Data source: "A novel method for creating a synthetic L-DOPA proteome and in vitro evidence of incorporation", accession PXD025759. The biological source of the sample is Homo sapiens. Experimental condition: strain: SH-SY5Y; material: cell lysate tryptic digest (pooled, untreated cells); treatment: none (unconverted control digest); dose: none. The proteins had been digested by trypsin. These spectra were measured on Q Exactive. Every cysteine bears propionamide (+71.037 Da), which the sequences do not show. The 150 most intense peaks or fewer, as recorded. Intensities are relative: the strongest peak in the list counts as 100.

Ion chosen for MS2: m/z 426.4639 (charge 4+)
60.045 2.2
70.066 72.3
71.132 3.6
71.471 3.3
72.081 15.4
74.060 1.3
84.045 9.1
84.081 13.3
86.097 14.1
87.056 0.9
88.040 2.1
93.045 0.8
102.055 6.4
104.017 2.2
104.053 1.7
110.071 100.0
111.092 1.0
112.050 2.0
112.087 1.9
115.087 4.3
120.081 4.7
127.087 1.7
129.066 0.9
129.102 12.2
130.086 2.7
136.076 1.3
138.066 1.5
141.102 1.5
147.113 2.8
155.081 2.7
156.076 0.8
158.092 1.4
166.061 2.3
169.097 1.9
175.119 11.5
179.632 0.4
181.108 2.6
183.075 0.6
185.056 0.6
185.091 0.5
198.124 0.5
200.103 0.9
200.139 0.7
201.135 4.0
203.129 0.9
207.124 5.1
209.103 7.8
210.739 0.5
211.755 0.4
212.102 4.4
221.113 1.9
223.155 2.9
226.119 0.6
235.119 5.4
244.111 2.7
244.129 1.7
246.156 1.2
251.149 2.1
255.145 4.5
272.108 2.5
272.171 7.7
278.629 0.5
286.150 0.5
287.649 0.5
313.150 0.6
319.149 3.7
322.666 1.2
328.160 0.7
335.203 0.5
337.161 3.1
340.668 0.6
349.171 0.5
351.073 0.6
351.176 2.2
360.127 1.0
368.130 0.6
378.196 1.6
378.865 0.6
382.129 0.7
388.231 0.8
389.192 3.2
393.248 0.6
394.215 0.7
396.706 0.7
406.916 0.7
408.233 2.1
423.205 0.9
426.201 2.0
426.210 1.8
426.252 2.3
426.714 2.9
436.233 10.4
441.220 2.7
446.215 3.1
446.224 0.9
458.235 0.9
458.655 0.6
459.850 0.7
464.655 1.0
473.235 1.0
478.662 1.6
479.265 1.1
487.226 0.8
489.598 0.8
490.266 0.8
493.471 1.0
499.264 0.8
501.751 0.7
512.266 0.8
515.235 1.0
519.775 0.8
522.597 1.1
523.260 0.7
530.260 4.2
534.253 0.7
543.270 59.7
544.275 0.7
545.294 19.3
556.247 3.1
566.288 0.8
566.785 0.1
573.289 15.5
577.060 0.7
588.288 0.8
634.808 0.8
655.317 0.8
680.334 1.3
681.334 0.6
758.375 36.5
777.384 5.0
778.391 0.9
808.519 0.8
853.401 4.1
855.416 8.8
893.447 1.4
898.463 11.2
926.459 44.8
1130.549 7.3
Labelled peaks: y1 175.119, y2 272.171, y3 446.215, y4 543.270, y5 680.334, y5++ 340.668, y6 777.384, y6++ 389.192, y8++ 473.235, y9++ 501.751, y10++ 530.260, y11 1130.549, y12+++ 423.205, y15+++ 522.597, b2 209.103, b3 337.161, b4 436.233, b5 573.289, b6++ 322.666, b7++ 351.176, b8 758.375, b9 855.416, b10 926.459, b11++ 512.266, y1-NH3 158.092, y2-NH3 255.145, b3-H2O 319.149, a2 181.108, a4 408.233, a5 545.294, a10 898.463, int GP-CO 127.087, int AG 129.066, int PA-CO 141.102, int GP 155.081, int PA 169.097, int AQ 200.103, int PH-CO 207.124, int GGP 212.102, int GPA 226.119, int PH 235.119, int PC-CO 244.111, int PC 272.108, immonium P 70.066, immonium V 72.081, immonium Q-NH3 84.045, immonium H 110.071, immonium R-NH3 112.087, y4 isotope 544.275, y5 isotope 681.334, y6 isotope 778.391
Best match: HAQVHAGGPAPHPCPR
Est. probability: 0.99
Mods: only the fixed ones
Elemental formula: C73H111N27O19S
Calculated mass: 1701.8270 Da
Precursor mass error: -0.3 ppm
Intensity explained: 76%
From protein: Zinc finger protein 579 (ZNF579, Q8NAF0)
Protein positions: 430-445
Organism: Homo sapiens
Measured neutral mass: 1701.826 Da